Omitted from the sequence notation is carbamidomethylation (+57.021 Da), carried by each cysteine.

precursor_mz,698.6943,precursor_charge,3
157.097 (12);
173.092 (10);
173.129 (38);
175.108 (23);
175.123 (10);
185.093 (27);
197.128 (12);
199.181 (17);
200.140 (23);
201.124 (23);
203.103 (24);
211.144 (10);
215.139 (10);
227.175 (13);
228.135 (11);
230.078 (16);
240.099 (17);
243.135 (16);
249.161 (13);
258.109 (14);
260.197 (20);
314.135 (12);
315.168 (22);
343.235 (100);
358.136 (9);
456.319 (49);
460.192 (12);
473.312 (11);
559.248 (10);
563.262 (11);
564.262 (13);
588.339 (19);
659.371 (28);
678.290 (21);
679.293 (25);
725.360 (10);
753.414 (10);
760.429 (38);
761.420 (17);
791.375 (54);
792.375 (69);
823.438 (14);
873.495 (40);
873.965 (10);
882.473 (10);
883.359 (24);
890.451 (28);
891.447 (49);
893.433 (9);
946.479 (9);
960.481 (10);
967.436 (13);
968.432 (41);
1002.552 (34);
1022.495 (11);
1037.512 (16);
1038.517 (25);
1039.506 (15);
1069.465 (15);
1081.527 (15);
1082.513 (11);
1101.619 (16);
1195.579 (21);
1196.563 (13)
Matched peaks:
260.197 y_2
473.312 y_5
588.339 y_6
659.371 y_7
760.429 y_8
873.495 y_9
1002.552 y_10
1101.619 y_11
753.414 y_14^2+
946.479 y_17^2+
203.103 b_2
185.093 b_2-H2O
314.135 b_3-H2O
175.108 a_2
230.078 int DGG
Match: TTEQEFEKVELTADGGVIK, confident, 99%
Monoisotopic mass: 2093.0528 Da
Bonds covered: 10 of 18
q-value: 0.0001
Precursor neutral mass: 2093.061 Da
Another precursor seems to contribute: GANDFVLDEMQR (2+, m/z 697.83): b_4 358.136, y_4 563.262, y_5 678.290, y_6 791.375, y_8 1037.512

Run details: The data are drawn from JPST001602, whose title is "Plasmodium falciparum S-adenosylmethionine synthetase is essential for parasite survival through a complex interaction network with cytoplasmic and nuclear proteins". Experimental condition: organism: Plasmodium falciparum; strain: NF54; extract: streptavidin pull-down of biotinylated proteins; method: nanoLC-MS/MS Orbitrap Exploris 480 DDA positive mode. Proteins were proteolysed with trypsin. Fragmentation technique: HCD.